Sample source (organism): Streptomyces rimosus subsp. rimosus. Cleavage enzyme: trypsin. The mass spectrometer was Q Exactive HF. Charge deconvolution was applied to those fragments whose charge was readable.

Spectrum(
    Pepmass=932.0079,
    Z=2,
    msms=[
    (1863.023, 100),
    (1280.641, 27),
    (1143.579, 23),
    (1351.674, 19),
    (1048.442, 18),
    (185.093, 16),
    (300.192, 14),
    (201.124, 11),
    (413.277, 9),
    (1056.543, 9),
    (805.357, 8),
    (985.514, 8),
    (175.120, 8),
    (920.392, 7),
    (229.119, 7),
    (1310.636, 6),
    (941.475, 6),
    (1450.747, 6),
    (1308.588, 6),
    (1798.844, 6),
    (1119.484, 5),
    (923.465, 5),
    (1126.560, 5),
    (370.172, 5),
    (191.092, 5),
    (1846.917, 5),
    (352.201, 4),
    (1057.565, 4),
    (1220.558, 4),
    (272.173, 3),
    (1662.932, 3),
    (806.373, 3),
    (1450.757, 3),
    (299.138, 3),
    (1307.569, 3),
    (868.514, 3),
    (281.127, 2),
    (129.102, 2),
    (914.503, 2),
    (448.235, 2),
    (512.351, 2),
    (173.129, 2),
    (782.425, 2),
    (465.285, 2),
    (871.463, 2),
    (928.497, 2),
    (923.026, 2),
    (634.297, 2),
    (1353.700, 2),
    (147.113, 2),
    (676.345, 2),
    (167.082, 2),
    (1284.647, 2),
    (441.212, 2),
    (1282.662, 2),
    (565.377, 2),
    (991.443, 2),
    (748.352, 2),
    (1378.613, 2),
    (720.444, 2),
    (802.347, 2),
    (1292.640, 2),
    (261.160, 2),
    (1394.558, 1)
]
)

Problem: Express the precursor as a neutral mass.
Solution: With 1.00728 as the proton mass, (m/z − 1.00728) × 2 = 1862.001 Da.

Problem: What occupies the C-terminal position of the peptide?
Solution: Residue: arginine (R).

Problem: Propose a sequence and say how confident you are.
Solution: TVVLVAHSAGGGPASLAAER
How sure: high, 99%

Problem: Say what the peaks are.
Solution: 1863.023 -> precursor, 1280.641 -> y14, 1143.579 -> y13, 1351.674 -> y15, 300.192 -> b3, 201.124 -> b2, 413.277 -> b4, 1056.543 -> y12, 985.514 -> y11, 175.120 -> y1, 1450.747 -> y16, 1126.560 -> y13-NH3, 512.351 -> b5, 173.129 -> a2, 782.425 -> y17^2+, 871.463 -> y9, 928.497 -> y10, 676.345 -> y15^2+, 565.377 -> b6-H2O, 720.444 -> b7

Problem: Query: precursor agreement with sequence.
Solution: The calculated m/z equals 932.0078; accordingly, the error equals +0.1 ppm.